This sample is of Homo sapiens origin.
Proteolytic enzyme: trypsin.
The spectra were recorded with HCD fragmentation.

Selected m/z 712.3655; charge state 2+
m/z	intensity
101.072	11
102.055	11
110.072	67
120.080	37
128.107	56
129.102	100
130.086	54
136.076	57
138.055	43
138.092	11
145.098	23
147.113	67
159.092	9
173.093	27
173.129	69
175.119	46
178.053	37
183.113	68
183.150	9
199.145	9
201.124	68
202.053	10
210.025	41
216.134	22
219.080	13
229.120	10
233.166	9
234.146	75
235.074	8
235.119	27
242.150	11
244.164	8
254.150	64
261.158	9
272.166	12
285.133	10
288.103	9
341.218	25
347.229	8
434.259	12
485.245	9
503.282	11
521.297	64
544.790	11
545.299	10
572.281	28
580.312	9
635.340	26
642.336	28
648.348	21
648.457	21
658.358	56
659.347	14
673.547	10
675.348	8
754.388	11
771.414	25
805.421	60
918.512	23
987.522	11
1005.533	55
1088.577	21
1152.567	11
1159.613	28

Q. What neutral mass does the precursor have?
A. 1422.716 Da, calculated as (m/z − 1.00728) × 2.

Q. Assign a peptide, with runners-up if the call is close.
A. VTAM(ox)SLFHSSLSK
Confidence in the match: firm, 99%

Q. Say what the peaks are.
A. 110.072 = imm H, 120.080 = imm F, 129.102 = y1-H2O, 130.086 = y1-NH3, 145.098 = int TA-CO, 147.113 = y1, 173.093 = int TA, 173.129 = a2, 183.113 = b2-H2O, 201.124 = b2, 216.134 = y2-H2O, 219.080 = int AM(ox), 233.166 = int LF-CO, 234.146 = y2, 235.074 = int M(ox)S, 244.164 = a3, 254.150 = b3-H2O, 261.158 = int LF, 285.133 = int FH, 347.229 = y3, 434.259 = y4, 503.282 = y5-H2O, 521.297 = y5, 658.358 = y6, 805.421 = y7, 918.512 = y8, 987.522 = y9-H2O, 1005.533 = y9, 1088.577 = y10-CH4SO, 1152.567 = y10, 1159.613 = y11-CH4SO

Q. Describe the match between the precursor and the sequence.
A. Calculation gives m/z 712.3661, hence an error of -0.9 ppm.

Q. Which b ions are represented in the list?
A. b2.

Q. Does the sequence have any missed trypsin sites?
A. The peptide contains none.

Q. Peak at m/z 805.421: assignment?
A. m/z 805.421 is y7: the last 7 residues (FHSSLSK), charge 1+.